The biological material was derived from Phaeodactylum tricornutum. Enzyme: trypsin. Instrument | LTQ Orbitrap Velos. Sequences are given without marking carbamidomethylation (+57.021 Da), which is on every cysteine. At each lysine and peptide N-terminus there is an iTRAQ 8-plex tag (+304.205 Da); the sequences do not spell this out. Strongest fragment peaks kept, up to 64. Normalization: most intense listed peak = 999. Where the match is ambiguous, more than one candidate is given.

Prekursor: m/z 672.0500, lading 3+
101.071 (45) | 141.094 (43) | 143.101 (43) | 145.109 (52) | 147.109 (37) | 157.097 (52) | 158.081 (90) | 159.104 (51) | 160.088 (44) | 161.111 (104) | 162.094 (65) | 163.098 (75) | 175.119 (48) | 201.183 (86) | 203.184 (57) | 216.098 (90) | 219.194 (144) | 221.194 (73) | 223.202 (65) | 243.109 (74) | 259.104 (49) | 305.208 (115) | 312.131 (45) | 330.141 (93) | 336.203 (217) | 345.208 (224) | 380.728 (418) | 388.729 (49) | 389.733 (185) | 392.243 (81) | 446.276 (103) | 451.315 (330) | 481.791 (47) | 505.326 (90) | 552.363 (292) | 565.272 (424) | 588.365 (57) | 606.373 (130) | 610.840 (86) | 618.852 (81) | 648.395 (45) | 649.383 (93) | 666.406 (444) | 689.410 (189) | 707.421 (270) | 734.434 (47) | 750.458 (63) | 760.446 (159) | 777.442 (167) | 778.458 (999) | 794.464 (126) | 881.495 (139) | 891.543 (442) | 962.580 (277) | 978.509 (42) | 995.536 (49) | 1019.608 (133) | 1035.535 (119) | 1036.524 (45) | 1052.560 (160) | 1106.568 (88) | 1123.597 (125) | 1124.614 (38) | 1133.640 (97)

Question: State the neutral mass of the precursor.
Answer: It is 2013.128 Da, since (m/z − 1.00728) × 3 gives that value.

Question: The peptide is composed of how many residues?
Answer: The peptide is 14 residues long.

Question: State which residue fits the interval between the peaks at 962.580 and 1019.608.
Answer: The two peaks differ by 57.028; this matches glycine (G), residue mass 57.021.

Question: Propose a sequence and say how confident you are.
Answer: SLTTAIAGNSQNTK
Probability: 0.99

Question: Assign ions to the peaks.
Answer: 101.071 (immonium Q), 216.098 (SQ internal), 243.109 (QN internal), 259.104 (GNS internal), 312.131 (NSQ-H2O internal), 330.141 (NSQ internal), 388.729 (y4-H2O++), 392.243 (b1), 451.315 (y1), 505.326 (b2), 552.363 (y2), 588.365 (b3-H2O), 606.373 (b3), 648.395 (y3-H2O), 649.383 (y3-NH3), 666.406 (y3), 689.410 (b4-H2O), 707.421 (b4), 750.458 (a5), 760.446 (b5-H2O), 777.442 (y4-NH3), 778.458 (b5), 794.464 (y4), 881.495 (y5), 891.543 (b6), 962.580 (b7), 978.509 (y6-NH3), 995.536 (y6), 1019.608 (b8), 1035.535 (y7-NH3), 1052.560 (y7), 1106.568 (y8-NH3), 1123.597 (y8), 1133.640 (b9)

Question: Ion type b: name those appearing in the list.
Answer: b1, b2, b3, b4, b5, b6, b7, b8 and b9.

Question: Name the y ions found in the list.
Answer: y1, y2, y3, y4, y5, y6, y7 and y8.

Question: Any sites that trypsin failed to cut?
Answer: None present.

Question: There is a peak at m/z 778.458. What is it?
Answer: It is b5 at m/z 778.458: the first 5 residues (SLTTA), charge 1+.